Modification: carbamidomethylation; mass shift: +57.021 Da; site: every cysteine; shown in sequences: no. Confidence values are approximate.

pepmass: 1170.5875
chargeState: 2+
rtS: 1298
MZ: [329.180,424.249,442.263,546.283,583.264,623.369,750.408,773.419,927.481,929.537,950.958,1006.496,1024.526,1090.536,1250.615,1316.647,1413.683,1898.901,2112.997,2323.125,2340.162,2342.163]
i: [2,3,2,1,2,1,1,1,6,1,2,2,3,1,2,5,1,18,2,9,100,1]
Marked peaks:
329.180: b3
424.249: b4-H2O
442.263: b4
546.283: y4
750.408: b7-NH3
773.419: y6
927.481: y8
1006.496: y17++
1024.526: b9
1090.536: y9
1250.615: b11
1316.647: y11
1413.683: b12
1898.901: y16
2340.162: p
Peptide candidates:
1) INTIPVEEQPEYPGNLELER - 90%
Monoisotopic mass: 2339.1645 Da; Precursor mass error: -1.7 ppm; Bond coverage: 7 of 19; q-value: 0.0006

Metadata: Protease: trypsin. Acquisition instrument: timsTOF Pro.